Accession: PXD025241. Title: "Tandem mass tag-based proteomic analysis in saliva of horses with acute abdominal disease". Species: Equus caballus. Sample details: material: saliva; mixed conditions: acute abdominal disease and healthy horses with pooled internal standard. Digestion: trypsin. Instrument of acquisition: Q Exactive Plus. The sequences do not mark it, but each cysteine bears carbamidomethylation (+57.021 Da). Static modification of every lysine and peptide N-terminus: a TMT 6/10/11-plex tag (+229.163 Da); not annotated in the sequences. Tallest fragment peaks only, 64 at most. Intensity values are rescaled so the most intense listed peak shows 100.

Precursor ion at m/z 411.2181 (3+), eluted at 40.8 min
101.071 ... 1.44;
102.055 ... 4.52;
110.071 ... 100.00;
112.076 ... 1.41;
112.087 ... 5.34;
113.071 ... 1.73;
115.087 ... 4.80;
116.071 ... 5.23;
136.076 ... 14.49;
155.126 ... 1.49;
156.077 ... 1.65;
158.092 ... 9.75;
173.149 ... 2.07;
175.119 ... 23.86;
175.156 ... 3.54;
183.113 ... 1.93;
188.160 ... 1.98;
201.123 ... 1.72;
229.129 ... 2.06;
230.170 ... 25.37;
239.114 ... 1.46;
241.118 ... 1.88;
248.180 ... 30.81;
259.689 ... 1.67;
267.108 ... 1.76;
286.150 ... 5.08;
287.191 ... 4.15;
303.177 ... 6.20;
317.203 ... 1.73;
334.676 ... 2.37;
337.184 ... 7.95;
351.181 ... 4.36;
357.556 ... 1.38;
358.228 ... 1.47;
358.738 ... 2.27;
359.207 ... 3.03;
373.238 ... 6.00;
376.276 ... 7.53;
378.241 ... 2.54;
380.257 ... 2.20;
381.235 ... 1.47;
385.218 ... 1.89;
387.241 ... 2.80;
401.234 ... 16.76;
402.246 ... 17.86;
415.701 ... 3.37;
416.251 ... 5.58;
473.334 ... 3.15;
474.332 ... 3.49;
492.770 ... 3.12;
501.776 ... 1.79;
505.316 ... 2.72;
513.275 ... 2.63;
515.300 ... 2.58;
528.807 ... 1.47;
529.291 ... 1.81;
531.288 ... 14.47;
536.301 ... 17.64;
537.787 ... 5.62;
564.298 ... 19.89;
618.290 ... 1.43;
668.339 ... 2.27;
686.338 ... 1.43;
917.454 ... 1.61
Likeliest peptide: GNYHEVGAR
Conf.: 99%
Modified residues: only the fixed ones; Chemical formula: C50[13C]4H83N16[15N]O16; Share of listed intensity explained: 70%; Cleavages seen: 7 of 8; Organism: Equus caballus; Measured neutral mass: 1230.632 Da; Specificity: one end was not made by the enzyme
Fragment annotation:
101.071 ... 1.44 (unassigned);
102.055 ... 4.52 (imm. E);
110.071 ... 100.00 (imm. H);
112.076 ... 1.41 (unassigned);
112.087 ... 5.34 (imm. R-NH3);
113.071 ... 1.73 (unassigned);
115.087 ... 4.80 (unassigned);
116.071 ... 5.23 (unassigned);
136.076 ... 14.49 (imm. Y);
155.126 ... 1.49 (unassigned);
156.077 ... 1.65 (unassigned);
158.092 ... 9.75 (y(1)-NH3);
173.149 ... 2.07 (unassigned);
175.119 ... 23.86 (y(1));
175.156 ... 3.54 (unassigned);
183.113 ... 1.93 (unassigned);
188.160 ... 1.98 (unassigned);
201.123 ... 1.72 (unassigned);
229.129 ... 2.06 (y(2)-NH3);
230.170 ... 25.37 (whole tag);
239.114 ... 1.46 (internal HE-CO);
241.118 ... 1.88 (unassigned);
248.180 ... 30.81 (unassigned);
259.689 ... 1.67 (unassigned);
267.108 ... 1.76 (internal HE);
286.150 ... 5.08 (y(3)-NH3);
287.191 ... 4.15 (b(1));
303.177 ... 6.20 (y(3));
317.203 ... 1.73 (unassigned);
334.676 ... 2.37 (y(6)++);
337.184 ... 7.95 (unassigned);
351.181 ... 4.36 (b(4)++);
357.556 ... 1.38 (unassigned);
358.228 ... 1.47 (unassigned);
358.738 ... 2.27 (unassigned);
359.207 ... 3.03 (unassigned);
373.238 ... 6.00 (a(2));
376.276 ... 7.53 (unassigned);
378.241 ... 2.54 (unassigned);
380.257 ... 2.20 (unassigned);
381.235 ... 1.47 (unassigned);
385.218 ... 1.89 (y(4)-NH3);
387.241 ... 2.80 (unassigned);
401.234 ... 16.76 (b(2));
402.246 ... 17.86 (y(4));
415.701 ... 3.37 (b(5)++);
416.251 ... 5.58 (unassigned);
473.334 ... 3.15 (unassigned);
474.332 ... 3.49 (unassigned);
492.770 ... 3.12 (unassigned);
501.776 ... 1.79 (unassigned);
505.316 ... 2.72 (unassigned);
513.275 ... 2.63 (y(5)-H2O);
515.300 ... 2.58 (unassigned);
528.807 ... 1.47 (unassigned);
529.291 ... 1.81 (unassigned);
531.288 ... 14.47 (y(5));
536.301 ... 17.64 (a(3));
537.787 ... 5.62 (unassigned);
564.298 ... 19.89 (b(3));
618.290 ... 1.43 (unassigned);
668.339 ... 2.27 (y(6));
686.338 ... 1.43 (unassigned);
917.454 ... 1.61 (unassigned)